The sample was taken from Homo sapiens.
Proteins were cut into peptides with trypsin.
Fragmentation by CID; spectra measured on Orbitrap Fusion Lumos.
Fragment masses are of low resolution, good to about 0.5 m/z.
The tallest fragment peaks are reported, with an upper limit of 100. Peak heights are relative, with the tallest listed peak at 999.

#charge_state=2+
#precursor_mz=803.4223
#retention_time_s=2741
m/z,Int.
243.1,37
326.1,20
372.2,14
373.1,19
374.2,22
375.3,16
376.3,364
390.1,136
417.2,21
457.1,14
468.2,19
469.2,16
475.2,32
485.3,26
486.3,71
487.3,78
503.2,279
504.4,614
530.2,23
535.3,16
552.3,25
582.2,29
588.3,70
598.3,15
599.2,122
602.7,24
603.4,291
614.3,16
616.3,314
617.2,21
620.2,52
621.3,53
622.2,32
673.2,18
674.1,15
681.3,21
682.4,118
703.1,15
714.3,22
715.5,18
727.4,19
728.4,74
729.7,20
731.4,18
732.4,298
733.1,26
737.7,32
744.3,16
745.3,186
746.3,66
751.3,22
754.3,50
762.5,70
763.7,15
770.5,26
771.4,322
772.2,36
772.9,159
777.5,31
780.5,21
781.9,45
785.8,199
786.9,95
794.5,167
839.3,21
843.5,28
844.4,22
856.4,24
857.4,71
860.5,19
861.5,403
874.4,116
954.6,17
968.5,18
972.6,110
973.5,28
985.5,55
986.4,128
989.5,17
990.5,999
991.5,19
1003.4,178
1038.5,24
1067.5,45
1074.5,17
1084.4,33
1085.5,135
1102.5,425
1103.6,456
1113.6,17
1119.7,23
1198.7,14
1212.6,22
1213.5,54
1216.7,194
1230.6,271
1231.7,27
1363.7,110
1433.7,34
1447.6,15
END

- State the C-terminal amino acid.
  Lysine [K].

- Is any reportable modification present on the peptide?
  Yes, the peptide bears oxidation on M3 and a TMT 6/10/11-plex tag on K11.

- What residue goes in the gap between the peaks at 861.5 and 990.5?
  gap=129.0; residue=glutamate (E); residue mass=129.0

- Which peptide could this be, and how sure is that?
  1. NQM[Oxidation]LIEEEVQK[TMT6plex], firm

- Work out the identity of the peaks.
  243.1 [b2+], 373.1 [b3-NH3+], 376.3 [y1+], 390.1 [b3+], 475.2 [a4+], 485.3 [b4-H2O+], 503.2 [b4+], 504.4 [y2+], 552.3 [y7++], 588.3 [a5+], 598.3 [b5-H2O+], 599.2 [b5-NH3+], 603.4 [y3+], 616.3 [b5+], 617.2 [b5+ isotope], 682.4 [y9++], 728.4 [b6-NH3+], 732.4 [y4+], 745.3 [b6+], 746.3 [b6+ isotope], 794.5 [p-H2O++], 843.5 [y5-H2O+], 856.4 [b7-H2O+], 857.4 [b7-NH3+], 861.5 [y5+], 874.4 [b7+], 972.6 [y6-H2O+], 985.5 [b8-H2O+], 986.4 [b8-NH3+], 990.5 [y6+], 991.5 [y6+ isotope], 1003.4 [b8+], 1084.4 [b9-H2O+], 1085.5 [b9-NH3+], 1102.5 [b9+], 1103.6 [y7+], 1212.6 [b10-H2O+], 1213.5 [b10-NH3+], 1216.7 [y8+], 1230.6 [b10+], 1231.7 [b10+ isotope], 1363.7 [y9+]

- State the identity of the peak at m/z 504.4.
  m/z 504.4 is labelled y2+, which refers to the last 2 residues (QK), charge 1+.

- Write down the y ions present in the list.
  y1, y2, y3, y4, y5, y6, y7, y8 and y9.

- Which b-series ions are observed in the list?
  b2, b3, b4, b5, b6, b7, b8, b9 and b10.